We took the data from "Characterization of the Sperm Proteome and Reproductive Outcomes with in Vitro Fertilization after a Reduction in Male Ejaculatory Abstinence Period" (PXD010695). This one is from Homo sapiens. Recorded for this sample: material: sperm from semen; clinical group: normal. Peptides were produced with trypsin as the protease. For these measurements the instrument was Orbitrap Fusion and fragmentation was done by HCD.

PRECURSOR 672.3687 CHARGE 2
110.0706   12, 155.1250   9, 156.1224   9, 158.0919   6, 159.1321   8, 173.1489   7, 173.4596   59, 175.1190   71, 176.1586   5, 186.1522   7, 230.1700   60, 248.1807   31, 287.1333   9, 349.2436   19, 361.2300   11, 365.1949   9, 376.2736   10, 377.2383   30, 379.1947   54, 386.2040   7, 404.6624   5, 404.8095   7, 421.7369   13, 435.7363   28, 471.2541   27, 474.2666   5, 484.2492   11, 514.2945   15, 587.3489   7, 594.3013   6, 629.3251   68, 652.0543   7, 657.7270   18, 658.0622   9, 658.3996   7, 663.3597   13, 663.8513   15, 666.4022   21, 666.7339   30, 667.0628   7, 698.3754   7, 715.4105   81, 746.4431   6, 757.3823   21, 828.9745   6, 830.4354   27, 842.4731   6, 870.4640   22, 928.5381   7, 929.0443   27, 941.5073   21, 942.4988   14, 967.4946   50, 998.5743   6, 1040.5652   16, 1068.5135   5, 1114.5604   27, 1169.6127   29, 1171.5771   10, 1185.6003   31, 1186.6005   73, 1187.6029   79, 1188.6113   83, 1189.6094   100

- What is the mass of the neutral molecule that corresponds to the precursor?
  Multiplying (m/z − 1.00728) by 2 gives a neutral mass of 1342.723 Da.

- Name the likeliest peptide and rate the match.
  (+229.16)-FHDQIAVER (prob. 0.99)

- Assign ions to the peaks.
  715.4105 is y6, 175.1190 is y1, 629.3251 is b3, 230.1700 is tag ion, 379.1947 is b4^2+, 967.4946 is y8, 377.2383 is b1, 1169.6127 is b8, 435.7363 is b5^2+, 471.2541 is b6^2+, 830.4354 is y7, 870.4640 is b5, 757.3823 is b4, 941.5073 is b6, 349.2436 is a1, 1040.5652 is b7, 514.2945 is b2, 663.8513 is precursor-NH3^2+, 663.3597 is precursor-H2O^2+, 110.0706 is immonium H, 484.2492 is y8^2+, 287.1333 is y2-NH3, 386.2040 is y3-NH3, 698.3754 is y6-NH3, 587.3489 is y5, 842.4731 is a5, 158.0919 is y1-NH3, 474.2666 is y4

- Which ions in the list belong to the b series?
  b1, b2, b3, b4, b5, b6, b7 and b8.

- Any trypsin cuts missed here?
  The peptide contains none.